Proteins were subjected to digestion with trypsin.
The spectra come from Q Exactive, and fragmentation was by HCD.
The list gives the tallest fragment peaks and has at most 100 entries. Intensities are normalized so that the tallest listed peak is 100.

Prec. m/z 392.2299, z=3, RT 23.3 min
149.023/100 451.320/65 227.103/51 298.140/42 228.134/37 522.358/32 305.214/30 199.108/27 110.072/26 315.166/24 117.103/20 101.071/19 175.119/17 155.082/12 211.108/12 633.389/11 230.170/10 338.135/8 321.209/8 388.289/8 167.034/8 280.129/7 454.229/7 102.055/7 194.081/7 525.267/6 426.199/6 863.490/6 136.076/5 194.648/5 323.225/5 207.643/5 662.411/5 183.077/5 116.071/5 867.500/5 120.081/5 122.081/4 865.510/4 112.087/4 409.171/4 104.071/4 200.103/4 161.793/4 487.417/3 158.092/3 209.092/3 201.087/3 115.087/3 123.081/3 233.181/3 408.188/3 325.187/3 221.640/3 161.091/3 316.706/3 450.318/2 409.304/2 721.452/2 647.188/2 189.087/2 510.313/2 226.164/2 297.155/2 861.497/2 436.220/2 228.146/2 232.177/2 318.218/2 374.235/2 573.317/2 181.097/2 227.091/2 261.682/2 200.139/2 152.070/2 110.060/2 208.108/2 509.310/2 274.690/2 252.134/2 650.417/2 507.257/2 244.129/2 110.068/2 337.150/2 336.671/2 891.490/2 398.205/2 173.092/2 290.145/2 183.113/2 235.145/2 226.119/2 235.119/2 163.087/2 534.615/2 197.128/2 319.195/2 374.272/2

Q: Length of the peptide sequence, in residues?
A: A total of 8 residues.

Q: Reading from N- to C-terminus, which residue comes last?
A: K (lysine).

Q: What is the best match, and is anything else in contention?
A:
* VQPEAQAK(+304.21) [very strong]

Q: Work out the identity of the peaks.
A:
y(1) 451.320
y(1)++ 226.164
y(2) 522.358
y(2)++ 261.682
y(3) 650.417
y(4) 721.452
b(2) 228.134
b(3) 325.187
b(4) 454.229
b(5) 525.267
y(3)-NH3 633.389
b(2)-NH3 211.108
b(4)-H2O 436.220
b(5)-H2O 507.257
a(2) 200.139
internal-PEA-H2O 280.129
internal-PEA 298.140
internal-QPEA 426.199
imm(Q) 101.071
imm(E) 102.055
cleaved tag 305.214

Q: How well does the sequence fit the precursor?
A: m/z (calc) = 392.2299; error = 0.0 ppm.

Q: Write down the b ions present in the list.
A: b2, b3, b4 and b5.